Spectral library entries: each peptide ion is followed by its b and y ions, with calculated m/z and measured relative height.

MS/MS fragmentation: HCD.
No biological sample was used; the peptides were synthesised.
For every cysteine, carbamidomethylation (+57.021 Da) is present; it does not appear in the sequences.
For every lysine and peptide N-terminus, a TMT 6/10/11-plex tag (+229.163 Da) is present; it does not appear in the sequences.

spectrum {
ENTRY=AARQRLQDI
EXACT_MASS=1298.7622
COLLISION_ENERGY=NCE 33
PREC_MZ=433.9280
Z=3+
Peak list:
463.298:1.00 = b6 2+,
132.102:0.67 = y1,
247.129:0.50 = y2,
264.676:0.50 = b3 2+,
301.207:0.17 = b1,
372.244:0.17 = b2,
406.756:0.17 = b5 2+,
527.328:0.17 = b7 2+
}

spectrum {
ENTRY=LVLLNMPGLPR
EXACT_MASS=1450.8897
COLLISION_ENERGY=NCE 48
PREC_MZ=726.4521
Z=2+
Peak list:
343.254:1.00 = b1,
442.323:0.78 = b2,
555.407:0.62 = b3,
272.172:0.36 = y2,
668.491:0.30 = b4,
782.534:0.30 = b5,
175.119:0.29 = y1,
539.330:0.25 = y5,
670.370:0.07 = y6,
784.413:0.06 = y7,
897.497:0.06 = y8,
1010.582:0.06 = y9,
913.574:0.05 = b6,
1109.650:0.05 = y10,
385.256:0.04 = y3
}

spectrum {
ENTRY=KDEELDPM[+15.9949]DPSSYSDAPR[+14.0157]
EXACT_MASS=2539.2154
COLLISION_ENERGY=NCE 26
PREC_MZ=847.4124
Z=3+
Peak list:
594.829:1.00 = b6 2+,
774.387:0.43 = b9 2+,
993.464:0.25 = y9,
676.793:0.18 = y12 2+,
1352.579:0.17 = y12,
357.224:0.11 = y3,
1188.651:0.11 = b6,
1092.506:0.09 = b15 2+,
351.731:0.05 = b2 2+,
716.873:0.05 = b8 2+,
537.316:0.04 = b5 2+,
480.774:0.03 = b4 2+,
497.235:0.03 = y9 2+,
559.283:0.02 = y5,
643.356:0.02 = b7 2+,
734.306:0.02 = y13 2+,
896.411:0.02 = y8,
1073.624:0.02 = b5,
1108.491:0.02 = y10,
1128.025:0.02 = b16 2+,
189.135:0.01 = y1,
286.187:0.01 = y2,
416.252:0.01 = b3 2+,
722.347:0.01 = y6,
866.429:0.01 = b11 2+,
960.540:0.01 = b4,
1547.766:0.01 = b9
}

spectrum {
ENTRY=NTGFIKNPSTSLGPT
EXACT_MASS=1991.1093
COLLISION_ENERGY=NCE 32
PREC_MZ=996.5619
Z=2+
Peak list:
803.454:1.00 = b11 2+,
888.506:0.98 = b13 2+,
859.996:0.81 = b12 2+,
759.938:0.41 = b10 2+,
617.371:0.40 = b7 2+,
217.118:0.25 = y2,
709.414:0.23 = b9 2+,
1233.736:0.21 = b7,
344.213:0.14 = b1,
649.351:0.14 = b4,
762.435:0.14 = b5,
937.033:0.14 = b14 2+,
274.140:0.12 = y3,
759.388:0.12 = y8,
1119.693:0.11 = b6,
445.261:0.10 = b2,
745.924:0.10 = y12 2+,
502.282:0.06 = b3,
1230.689:0.06 = y10,
665.898:0.05 = b8 2+,
474.256:0.04 = y5,
1343.773:0.03 = y11,
1417.820:0.03 = b9,
1518.868:0.03 = b10,
1547.863:0.03 = y13,
1776.006:0.03 = b13,
387.224:0.02 = y4,
575.304:0.02 = y6,
873.431:0.02 = y9,
1490.842:0.02 = y12,
1605.900:0.02 = b11,
1648.911:0.02 = y14
}

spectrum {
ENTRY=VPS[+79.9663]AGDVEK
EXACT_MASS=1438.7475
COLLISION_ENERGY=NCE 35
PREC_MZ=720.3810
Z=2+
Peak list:
329.239:1.00 = b1,
376.276:0.19 = y1,
604.387:0.19 = y3,
505.318:0.11 = y2,
776.435:0.05 = y5,
847.472:0.05 = y6,
556.265:0.02 = y8 2+,
719.414:0.02 = y4,
426.291:0.01 = b2
}